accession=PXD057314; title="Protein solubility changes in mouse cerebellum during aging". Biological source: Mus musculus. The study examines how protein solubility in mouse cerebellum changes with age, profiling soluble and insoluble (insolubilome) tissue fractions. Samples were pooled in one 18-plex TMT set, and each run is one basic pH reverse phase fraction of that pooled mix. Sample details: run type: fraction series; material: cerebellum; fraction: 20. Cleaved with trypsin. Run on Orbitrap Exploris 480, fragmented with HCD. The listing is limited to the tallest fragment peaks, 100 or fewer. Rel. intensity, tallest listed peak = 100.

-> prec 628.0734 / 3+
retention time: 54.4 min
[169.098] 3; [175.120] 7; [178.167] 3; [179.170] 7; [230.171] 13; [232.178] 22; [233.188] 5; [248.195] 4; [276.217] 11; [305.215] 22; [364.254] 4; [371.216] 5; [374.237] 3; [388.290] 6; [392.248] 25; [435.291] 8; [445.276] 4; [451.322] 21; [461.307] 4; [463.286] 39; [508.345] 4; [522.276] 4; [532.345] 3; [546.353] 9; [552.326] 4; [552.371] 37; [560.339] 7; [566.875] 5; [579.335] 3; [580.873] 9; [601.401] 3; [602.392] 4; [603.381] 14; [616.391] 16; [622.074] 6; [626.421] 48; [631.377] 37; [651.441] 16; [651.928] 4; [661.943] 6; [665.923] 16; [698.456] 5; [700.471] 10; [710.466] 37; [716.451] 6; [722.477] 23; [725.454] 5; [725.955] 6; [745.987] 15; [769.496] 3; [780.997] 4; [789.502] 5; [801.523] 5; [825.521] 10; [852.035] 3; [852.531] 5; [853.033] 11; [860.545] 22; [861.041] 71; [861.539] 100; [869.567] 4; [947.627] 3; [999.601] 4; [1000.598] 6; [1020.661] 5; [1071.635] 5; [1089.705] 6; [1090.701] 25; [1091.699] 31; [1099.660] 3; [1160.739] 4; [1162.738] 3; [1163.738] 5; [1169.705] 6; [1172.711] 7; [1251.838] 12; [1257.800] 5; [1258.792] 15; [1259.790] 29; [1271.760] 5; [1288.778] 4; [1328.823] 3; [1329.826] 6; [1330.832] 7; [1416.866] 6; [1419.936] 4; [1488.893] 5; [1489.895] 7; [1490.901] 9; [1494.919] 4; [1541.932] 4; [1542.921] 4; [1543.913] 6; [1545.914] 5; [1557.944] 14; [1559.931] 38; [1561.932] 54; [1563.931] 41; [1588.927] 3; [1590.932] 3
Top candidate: [TMTpro]-TGPAK[TMTpro]PGLTK[TMTpro], probability 55%; alternatively [TMTpro]-TPGAK[TMTpro]PGLTK[TMTpro], probability 20%
Precursor neutral mass: 1881.198 Da
Peaks accounted for, taking the likeliest candidate: cleaved tag at 305.22 | a2 at 435.29 | b2-H2O at 445.28 | y1 at 451.32 | b2 at 463.29 | b5^2 at 532.35 | y2 at 552.37 | b3 at 560.34 | b6^2 at 580.87 | internal-PAK[TMTpro] at 601.40 | a4 at 603.38 | p-H2O^3 at 622.07 | y6^2 at 626.42 | b4 at 631.38 | y7^2 at 661.94 | b8^2 at 665.92 | internal-PAK[TMTpro]P at 698.46 | internal-K[TMTpro]PGL at 700.47 | y8^2 at 710.47 | b9^2 at 716.45 | y4 at 722.48 | y5-H2O at 801.52 | b6 at 1160.74 | y6 at 1251.84 | b8 at 1330.83 | y8 at 1419.94